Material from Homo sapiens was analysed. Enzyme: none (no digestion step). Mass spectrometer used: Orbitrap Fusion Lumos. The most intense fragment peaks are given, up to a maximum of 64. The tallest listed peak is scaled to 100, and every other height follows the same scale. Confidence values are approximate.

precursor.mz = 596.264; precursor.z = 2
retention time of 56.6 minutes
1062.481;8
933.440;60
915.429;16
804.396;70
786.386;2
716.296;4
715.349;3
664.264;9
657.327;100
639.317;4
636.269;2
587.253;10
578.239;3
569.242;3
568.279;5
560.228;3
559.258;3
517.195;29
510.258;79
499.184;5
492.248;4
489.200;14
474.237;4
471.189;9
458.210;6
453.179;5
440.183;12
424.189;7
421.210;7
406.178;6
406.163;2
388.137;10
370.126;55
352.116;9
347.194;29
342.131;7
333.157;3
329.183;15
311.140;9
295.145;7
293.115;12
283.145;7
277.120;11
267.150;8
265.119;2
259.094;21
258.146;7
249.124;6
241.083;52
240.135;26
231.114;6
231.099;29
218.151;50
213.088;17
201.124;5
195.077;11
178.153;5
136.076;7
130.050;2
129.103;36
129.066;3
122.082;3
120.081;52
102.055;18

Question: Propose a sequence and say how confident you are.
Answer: EEEFFYEKA, probability 99%

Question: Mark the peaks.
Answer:
* 102.055 = a1
* 120.081 = immonium F
* 136.076 = immonium Y
* 201.124 = y2-NH3
* 218.151 = y2
* 231.099 = a2
* 240.135 = EK-H2O internal
* 241.083 = b2-H2O
* 249.124 = EF-CO internal
* 258.146 = EK internal
* 259.094 = b2
* 265.119 = YE-CO internal
* 267.150 = FF-CO internal
* 277.120 = EF internal
* 283.145 = FY-CO internal
* 293.115 = YE internal
* 295.145 = FF internal
* 311.140 = FY internal
* 329.183 = y3-H2O
* 347.194 = y3
* 370.126 = b3-H2O
* 388.137 = b3
* 406.163 = EEF internal
* 406.178 = EFF-H2O internal
* 421.210 = YEK internal
* 424.189 = EFF internal
* 440.183 = FYE internal
* 458.210 = FFY internal
* 492.248 = y4-H2O
* 510.258 = y4
* 517.195 = b4-H2O
* 568.279 = FYEK internal
* 587.253 = EFFY internal
* 639.317 = y5-H2O
* 657.327 = y5
* 664.264 = b5-H2O
* 786.386 = y6-H2O
* 804.396 = y6
* 915.429 = y7-H2O
* 933.440 = y7
* 1062.481 = y8

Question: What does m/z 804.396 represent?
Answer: Identity of m/z 804.396: y6 - the last 6 residues (FFYEKA), charge 1+.

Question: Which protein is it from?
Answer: BRCA2 and CDKN1A-interacting protein (BCCIP, Q9P287), residues 252 to 260.

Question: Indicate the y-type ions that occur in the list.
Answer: y2, y3, y4, y5, y6, y7 and y8.

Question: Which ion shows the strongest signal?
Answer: The ion y5 gives the peak at m/z 657.327; it corresponds to the last 5 residues (FYEKA), charge 1+.